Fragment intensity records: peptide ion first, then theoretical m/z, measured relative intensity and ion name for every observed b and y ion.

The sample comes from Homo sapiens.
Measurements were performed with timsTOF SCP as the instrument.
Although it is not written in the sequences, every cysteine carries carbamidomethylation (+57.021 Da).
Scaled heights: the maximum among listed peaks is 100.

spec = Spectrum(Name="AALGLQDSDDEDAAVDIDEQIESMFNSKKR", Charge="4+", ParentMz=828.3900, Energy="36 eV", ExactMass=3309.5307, mzs=np.array([256.166, 303.214, 313.187, 426.271, 431.309, 499.266, 518.341, 554.330, 563.787, 620.329, 632.384, 669.357, 684.359, 748.880, 756.389, 779.452, 806.393, 862.935, 871.416, 910.493, 920.449, 969.983, 986.443, 997.525, 1005.502, 1041.020, 1098.534, 1115.485, 1126.567, 1163.055, 1230.512, 1239.651, 1301.549, 1379.111]), intensities=np.array([33, 38, 37, 49, 30, 29, 37, 54, 58, 66, 27, 26, 45, 41, 22, 20, 74, 62, 17, 19, 100, 68, 18, 13, 64, 55, 30, 30, 34, 24, 6, 46, 16, 11]), label=["b3", "y2", "b4", "b5", "y3", "y8(2+)", "y4", "b6", "y9(2+)", "y10(2+)", "y5", "b7", "y11(2+)", "y12(2+)", "b8", "y6", "y13(2+)", "y14(2+)", "b9", "y7", "y15(2+)", "y16(2+)", "b10", "y8", "y17(2+)", "y18(2+)", "y19(2+)", "b11", "y9", "y20(2+)", "b12", "y10", "b13", "y24(2+)"])

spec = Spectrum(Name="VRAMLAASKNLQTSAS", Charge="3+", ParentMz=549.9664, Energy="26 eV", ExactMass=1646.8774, mzs=np.array([321.691, 458.254, 521.795, 571.338, 578.337, 642.366, 642.376, 661.343, 692.890, 713.413, 736.406, 771.925, 800.445, 848.447]), intensities=np.array([65, 100, 95, 44, 45, 59, 65, 80, 27, 54, 43, 25, 78, 38]), label=["b6(2+)", "b4", "b10(2+)", "b5", "b11(2+)", "b12(2+)", "b6", "y13(2+)", "b13(2+)", "b7", "b14(2+)", "b15(2+)", "b8", "y8"])

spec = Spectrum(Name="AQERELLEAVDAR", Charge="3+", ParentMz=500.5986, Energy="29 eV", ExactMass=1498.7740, mzs=np.array([246.156, 329.146, 361.183, 460.251, 485.247, 485.254, 520.772, 531.289, 586.325, 614.289, 650.846, 660.331, 727.373, 773.415, 840.457, 969.500, 1040.537]), intensities=np.array([100, 33, 64, 67, 55, 30, 40, 69, 53, 28, 45, 88, 45, 31, 70, 58, 7]), label=["y2", "b3", "y3", "y4", "b4", "b8(2+)", "b9(2+)", "y5", "y10(2+)", "b5", "y11(2+)", "y6", "b6", "y7", "b7", "b8", "b9"])

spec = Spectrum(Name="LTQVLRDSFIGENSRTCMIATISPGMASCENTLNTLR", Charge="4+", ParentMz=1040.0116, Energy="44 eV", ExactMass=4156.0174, mzs=np.array([503.294, 616.378, 711.451, 782.366, 825.882, 1055.014, 1120.542, 1207.574]), intensities=np.array([100, 73, 14, 63, 67, 41, 12, 28]), label=["y4", "y5", "b6", "y14(2+)", "y15(2+)", "b18(2+)", "y9", "y10"])

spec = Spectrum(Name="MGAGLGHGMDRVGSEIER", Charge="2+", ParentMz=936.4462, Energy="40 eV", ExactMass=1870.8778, mzs=np.array([417.246, 430.212, 624.292, 633.320, 690.342, 789.410, 945.511, 1697.773]), intensities=np.array([100, 86, 74, 85, 62, 77, 50, 14]), label=["y3", "b5", "b7", "y5", "y6", "y7", "y8", "b17"])

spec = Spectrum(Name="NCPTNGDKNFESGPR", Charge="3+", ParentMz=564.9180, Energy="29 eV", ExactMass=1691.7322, mzs=np.array([272.172, 275.081, 329.193, 372.134, 403.693, 416.225, 467.741, 545.268, 553.765, 610.786, 661.310, 692.336, 709.837, 759.273, 789.852, 806.379, 934.474, 1049.501, 1106.522]), intensities=np.array([35, 31, 48, 22, 21, 73, 31, 27, 46, 29, 36, 28, 100, 27, 46, 24, 26, 16, 20]), label=["y2", "b2", "y3", "b3", "y7(2+)", "y4", "y8(2+)", "y5", "y10(2+)", "y11(2+)", "y12(2+)", "y6", "y13(2+)", "b7", "y14(2+)", "y7", "y8", "y9", "y10"])

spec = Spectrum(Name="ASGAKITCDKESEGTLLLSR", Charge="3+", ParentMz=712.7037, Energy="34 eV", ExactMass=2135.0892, mzs=np.array([415.230, 488.319, 516.761, 528.314, 601.403, 759.472, 804.898, 861.441]), intensities=np.array([88, 100, 93, 38, 41, 44, 75, 97]), label=["b5", "y4", "b10(2+)", "b6", "y5", "y7", "y14(2+)", "y15(2+)"])

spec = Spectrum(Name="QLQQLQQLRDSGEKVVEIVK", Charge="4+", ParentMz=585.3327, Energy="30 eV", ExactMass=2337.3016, mzs=np.array([242.150, 246.181, 359.265, 370.208, 407.773, 488.308, 498.267, 544.322, 568.830, 587.376, 611.351, 686.445, 698.371, 736.428, 739.410, 762.892, 800.457, 814.540, 864.486, 867.468, 921.028, 985.057, 1136.653]), intensities=np.array([15, 52, 63, 37, 41, 46, 27, 48, 41, 86, 39, 81, 45, 7, 34, 45, 39, 28, 100, 37, 41, 55, 18]), label=["b2", "y2", "y3", "b3", "y7(2+)", "y4", "b4", "y10(2+)", "b9(2+)", "y5", "b5", "y6", "b12(2+)", "y13(2+)", "b6", "b13(2+)", "y14(2+)", "y7", "y15(2+)", "b7", "y16(2+)", "y17(2+)", "b9"])

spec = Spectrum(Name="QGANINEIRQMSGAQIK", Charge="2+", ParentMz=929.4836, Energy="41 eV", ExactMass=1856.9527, mzs=np.array([257.124, 260.197, 484.251, 516.314, 598.294, 603.346, 727.337, 734.387, 862.445, 996.522, 1018.546, 1342.653]), intensities=np.array([87, 48, 62, 100, 81, 46, 72, 37, 73, 45, 24, 22]), label=["b3", "y2", "b5", "y5", "b6", "y6", "b7", "y7", "y8", "b9", "y9", "b12"])

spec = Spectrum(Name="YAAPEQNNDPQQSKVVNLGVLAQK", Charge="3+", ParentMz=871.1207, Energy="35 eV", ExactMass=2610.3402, mzs=np.array([235.108, 306.145, 346.208, 459.293, 615.382, 774.342, 835.892, 888.385, 1003.412]), intensities=np.array([100, 55, 40, 52, 78, 56, 61, 13, 66]), label=["b2", "b3", "y3", "y4", "y6", "b7", "b15(2+)", "b8", "b9"])

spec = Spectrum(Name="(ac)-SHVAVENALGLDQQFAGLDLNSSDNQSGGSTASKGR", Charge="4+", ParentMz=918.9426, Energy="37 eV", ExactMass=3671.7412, mzs=np.array([232.140, 267.109, 360.235, 366.177, 390.188, 425.706, 437.214, 447.267, 454.233, 482.248, 510.759, 518.305, 536.283, 567.301, 619.352, 624.815, 665.325, 676.313, 688.844, 719.829, 752.873, 763.406, 776.851, 779.368, 820.427, 826.407, 833.393, 850.405, 861.926, 890.906, 907.459, 947.448, 963.489, 975.959, 1011.478, 1020.511, 1085.012, 1133.595, 1149.041, 1149.561, 1270.584, 1438.652, 1504.739]), intensities=np.array([51, 48, 56, 94, 47, 53, 93, 59, 59, 56, 87, 44, 39, 41, 31, 100, 74, 44, 16, 40, 68, 36, 53, 55, 8, 64, 37, 89, 30, 82, 7, 31, 43, 70, 27, 54, 22, 17, 37, 10, 31, 16, 16]), label=["y2", "b2", "y3", "b3", "b7(2+)", "b8(2+)", "b4", "y4", "y10(2+)", "b9(2+)", "b10(2+)", "y5", "b5", "b11(2+)", "y6", "b12(2+)", "b6", "y14(2+)", "b13(2+)", "y15(2+)", "b14(2+)", "y8", "y16(2+)", "b7", "y9", "b15(2+)", "y17(2+)", "b8", "b16(2+)", "y18(2+)", "y10", "y19(2+)", "b9", "y20(2+)", "y21(2+)", "b10", "y22(2+)", "b11", "y23(2+)", "y12", "y25(2+)", "y15", "b14"])

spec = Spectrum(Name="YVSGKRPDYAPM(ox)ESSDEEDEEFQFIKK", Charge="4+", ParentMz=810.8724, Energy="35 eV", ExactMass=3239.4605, mzs=np.array([263.139, 275.208, 350.171, 388.292, 405.747, 452.238, 533.769, 535.287, 535.360, 569.288, 663.419, 691.332, 691.389, 755.853, 810.487, 900.399, 939.530, 964.920, 1003.930, 1029.442, 1052.457, 1066.532, 1068.572, 1086.955, 1137.569, 1169.507, 1183.599]), intensities=np.array([49, 51, 35, 85, 60, 100, 57, 39, 54, 37, 64, 31, 21, 35, 23, 56, 36, 54, 53, 60, 42, 72, 10, 46, 30, 32, 17]), label=["b2", "y2", "b3", "y3", "y6(2+)", "b8(2+)", "b9(2+)", "b5", "y4", "b10(2+)", "y5", "b12(2+)", "b6", "b13(2+)", "y6", "b16(2+)", "y7", "b17(2+)", "y16(2+)", "b18(2+)", "y17(2+)", "b9", "y8", "b19(2+)", "b10", "y19(2+)", "y9"])

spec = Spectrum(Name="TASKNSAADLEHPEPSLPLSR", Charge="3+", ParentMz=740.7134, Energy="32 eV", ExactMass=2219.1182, mzs=np.array([388.219, 472.288, 660.331, 726.342, 769.457, 859.939, 995.552]), intensities=np.array([44, 43, 38, 25, 17, 100, 21]), label=["b4", "y4", "b7", "b14(2+)", "y7", "y16(2+)", "y9"])

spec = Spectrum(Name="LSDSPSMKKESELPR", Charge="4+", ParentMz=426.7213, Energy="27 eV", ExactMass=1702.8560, mzs=np.array([272.172, 385.256, 403.182, 429.738, 493.785, 514.298, 552.274, 559.305, 601.330, 602.821, 651.348, 694.864, 730.373, 858.468, 986.563, 1117.603]), intensities=np.array([63, 57, 48, 31, 52, 36, 30, 14, 37, 100, 58, 39, 36, 59, 28, 14]), label=["y2", "y3", "b4", "y7(2+)", "y8(2+)", "y4", "b10(2+)", "y9(2+)", "y5", "y10(2+)", "y11(2+)", "y12(2+)", "y6", "y7", "y8", "y9"])